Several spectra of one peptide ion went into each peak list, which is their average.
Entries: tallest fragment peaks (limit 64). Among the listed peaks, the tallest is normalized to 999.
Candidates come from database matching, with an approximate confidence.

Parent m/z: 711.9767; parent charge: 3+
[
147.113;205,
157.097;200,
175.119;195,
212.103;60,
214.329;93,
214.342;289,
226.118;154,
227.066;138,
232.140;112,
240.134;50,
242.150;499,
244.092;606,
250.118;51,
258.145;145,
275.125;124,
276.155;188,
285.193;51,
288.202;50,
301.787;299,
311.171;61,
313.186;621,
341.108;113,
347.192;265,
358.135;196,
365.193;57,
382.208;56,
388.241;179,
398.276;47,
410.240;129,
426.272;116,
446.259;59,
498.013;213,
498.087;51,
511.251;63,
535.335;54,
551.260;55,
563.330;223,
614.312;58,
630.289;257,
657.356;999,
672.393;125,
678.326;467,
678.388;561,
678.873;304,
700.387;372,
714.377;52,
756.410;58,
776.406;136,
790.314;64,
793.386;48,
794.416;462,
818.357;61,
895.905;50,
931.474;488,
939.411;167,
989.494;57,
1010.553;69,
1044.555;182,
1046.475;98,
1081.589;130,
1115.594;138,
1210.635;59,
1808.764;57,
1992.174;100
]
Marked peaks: 147.113 y1 | 226.118 internal-PGA | 227.066 b2-17 | 242.150 internal-GAI | 244.092 b2 | 258.145 y2-18 | 276.155 y2 | 311.171 internal-PNV | 313.186 internal-GAIA | 341.108 b3-17 | 347.192 y3 | 358.135 b3 | 382.208 internal-PNVA | 410.240 internal-PGAIA | 446.259 y4 | 511.251 internal-PNVAE | 657.356 y6 | 776.406 y7-18 | 794.416 y7
Interpretation: DQNY[+79.9663]PGAIAIH[+79.9663]HPNVAEK
Conf.: 90%
Mods: phosphorylation on Y4 and phosphorylation on H11; Formula: C87H134N26O33P2; Theoretical neutral mass: 2132.9082 Da

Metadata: The analysed material came from Escherichia coli. Note that fragmentation was by HCD.